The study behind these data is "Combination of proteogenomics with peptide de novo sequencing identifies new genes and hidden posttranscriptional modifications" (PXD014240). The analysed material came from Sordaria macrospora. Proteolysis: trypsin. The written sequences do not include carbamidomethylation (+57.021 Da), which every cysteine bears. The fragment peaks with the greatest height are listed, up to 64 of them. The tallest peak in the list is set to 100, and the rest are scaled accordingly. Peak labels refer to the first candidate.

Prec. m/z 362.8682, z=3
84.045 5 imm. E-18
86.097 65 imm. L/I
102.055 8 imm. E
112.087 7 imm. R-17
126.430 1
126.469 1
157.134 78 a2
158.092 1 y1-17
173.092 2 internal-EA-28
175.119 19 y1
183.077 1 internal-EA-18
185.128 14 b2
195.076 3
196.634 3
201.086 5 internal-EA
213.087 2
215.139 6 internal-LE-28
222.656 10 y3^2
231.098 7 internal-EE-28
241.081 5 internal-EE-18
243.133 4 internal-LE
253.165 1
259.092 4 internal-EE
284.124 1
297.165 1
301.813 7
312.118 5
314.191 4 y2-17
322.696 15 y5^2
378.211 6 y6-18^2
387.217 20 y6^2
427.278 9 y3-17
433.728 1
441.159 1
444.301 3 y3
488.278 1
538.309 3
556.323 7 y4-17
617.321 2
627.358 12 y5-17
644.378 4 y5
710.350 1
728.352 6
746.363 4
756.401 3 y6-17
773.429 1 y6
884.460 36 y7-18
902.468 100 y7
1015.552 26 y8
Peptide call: ALEEAELRR [very high, 99%]
Molecular formula: C45H79N15O16
Monoisotopic mass: 1085.5829 Da
Matched intensity: 92%
Cleavages seen: 6 of 8
Species: Sordaria macrospora
Observed mass: 1085.583 Da
Stretches of unproven order: A5-E6, L7-R8